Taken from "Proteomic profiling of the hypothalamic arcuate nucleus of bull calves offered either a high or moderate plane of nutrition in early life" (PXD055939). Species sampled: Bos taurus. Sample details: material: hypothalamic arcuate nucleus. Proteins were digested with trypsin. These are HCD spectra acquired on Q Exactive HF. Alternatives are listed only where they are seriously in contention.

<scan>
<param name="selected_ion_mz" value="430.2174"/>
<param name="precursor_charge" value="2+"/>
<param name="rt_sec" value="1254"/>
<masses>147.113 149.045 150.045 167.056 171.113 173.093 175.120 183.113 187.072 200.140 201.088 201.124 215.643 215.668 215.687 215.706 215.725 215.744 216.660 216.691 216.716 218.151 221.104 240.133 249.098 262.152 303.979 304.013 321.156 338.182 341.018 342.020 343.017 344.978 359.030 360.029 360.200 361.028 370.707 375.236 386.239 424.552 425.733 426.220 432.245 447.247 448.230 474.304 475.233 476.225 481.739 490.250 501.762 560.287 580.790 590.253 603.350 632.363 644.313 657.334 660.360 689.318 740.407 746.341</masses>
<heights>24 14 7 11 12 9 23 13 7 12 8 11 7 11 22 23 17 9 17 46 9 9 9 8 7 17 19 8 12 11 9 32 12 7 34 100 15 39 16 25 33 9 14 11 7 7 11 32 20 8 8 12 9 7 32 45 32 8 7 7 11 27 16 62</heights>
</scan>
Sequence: LGVDDQGR
Confidence: 0.99
Formula: C34H58N12O14
Error: +0.8 ppm
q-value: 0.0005
Species: Bos taurus
Order not fixed by the main ion series: Q6-G7
Peak annotations: y1 at 175.120, y3 at 360.200, y4 at 475.233, y5 at 590.253, y6 at 689.318, y7 at 746.341, b2 at 171.113